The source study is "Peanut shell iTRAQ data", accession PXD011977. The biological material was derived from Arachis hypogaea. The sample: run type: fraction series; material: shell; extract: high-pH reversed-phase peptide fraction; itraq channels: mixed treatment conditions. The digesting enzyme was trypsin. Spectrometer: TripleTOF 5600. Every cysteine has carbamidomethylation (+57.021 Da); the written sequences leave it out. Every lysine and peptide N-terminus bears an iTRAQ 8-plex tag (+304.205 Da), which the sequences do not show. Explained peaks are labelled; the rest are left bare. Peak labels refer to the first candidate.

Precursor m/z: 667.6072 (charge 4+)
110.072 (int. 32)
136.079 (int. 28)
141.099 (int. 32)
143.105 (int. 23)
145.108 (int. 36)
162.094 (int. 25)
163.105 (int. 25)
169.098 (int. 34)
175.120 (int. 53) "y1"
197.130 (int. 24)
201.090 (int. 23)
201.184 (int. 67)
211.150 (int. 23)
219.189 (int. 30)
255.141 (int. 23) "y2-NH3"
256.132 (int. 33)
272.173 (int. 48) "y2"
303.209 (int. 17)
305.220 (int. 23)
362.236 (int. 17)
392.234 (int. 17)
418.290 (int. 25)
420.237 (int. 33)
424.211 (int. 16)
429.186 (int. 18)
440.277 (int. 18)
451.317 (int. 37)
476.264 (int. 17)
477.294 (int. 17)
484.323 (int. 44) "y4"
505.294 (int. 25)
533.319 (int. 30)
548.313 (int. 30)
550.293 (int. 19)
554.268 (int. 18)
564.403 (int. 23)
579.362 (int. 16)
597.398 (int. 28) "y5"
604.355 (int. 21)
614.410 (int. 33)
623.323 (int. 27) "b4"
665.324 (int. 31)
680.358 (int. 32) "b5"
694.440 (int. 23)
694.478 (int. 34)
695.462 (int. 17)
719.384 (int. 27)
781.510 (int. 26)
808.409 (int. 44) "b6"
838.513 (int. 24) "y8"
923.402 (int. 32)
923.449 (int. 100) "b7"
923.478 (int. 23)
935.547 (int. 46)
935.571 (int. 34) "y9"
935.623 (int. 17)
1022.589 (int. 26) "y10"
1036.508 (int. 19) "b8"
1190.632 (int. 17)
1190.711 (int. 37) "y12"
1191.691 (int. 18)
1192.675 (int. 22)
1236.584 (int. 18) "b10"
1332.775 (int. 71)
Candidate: SSSGGQDIAELQPASPGSPLLVPR
Conf.: 99%
Close rivals: none in contention
Molecular formula: C108[13C]7H191N32[15N]O39 | Mass error: -6.9 ppm | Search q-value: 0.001 | Precursor neutral mass: 2666.400 Da | Specificity: one end was not made by the enzyme | Stretches of unproven order: S1-G4, A9-E10, L11-Q12, P13-A14, G17-P19, L21-V22